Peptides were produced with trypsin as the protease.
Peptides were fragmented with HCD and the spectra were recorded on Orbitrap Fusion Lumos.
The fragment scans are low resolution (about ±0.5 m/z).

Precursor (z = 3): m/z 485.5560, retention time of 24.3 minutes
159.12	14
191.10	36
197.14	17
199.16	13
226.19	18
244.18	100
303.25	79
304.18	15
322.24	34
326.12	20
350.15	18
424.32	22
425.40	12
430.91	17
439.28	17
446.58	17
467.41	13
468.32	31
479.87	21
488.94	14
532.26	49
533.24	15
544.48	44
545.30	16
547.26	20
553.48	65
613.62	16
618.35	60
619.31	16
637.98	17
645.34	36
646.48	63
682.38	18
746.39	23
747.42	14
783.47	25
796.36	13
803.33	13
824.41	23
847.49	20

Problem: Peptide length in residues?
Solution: Number of residues: 11.

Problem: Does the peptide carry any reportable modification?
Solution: No modifications to list.

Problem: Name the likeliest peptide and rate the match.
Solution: YWEETKAEDQR - confident

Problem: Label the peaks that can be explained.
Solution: 303.25 y2, 553.48 y9++, 646.48 y10++, 618.35 y5, 322.24 a2, 746.39 y6, 424.32 y7++, 847.49 y7, 547.26 y4, 350.15 b2, 619.31 y5 M+1, 159.12 imm. W, 747.42 y6 M+1, 488.94 y8++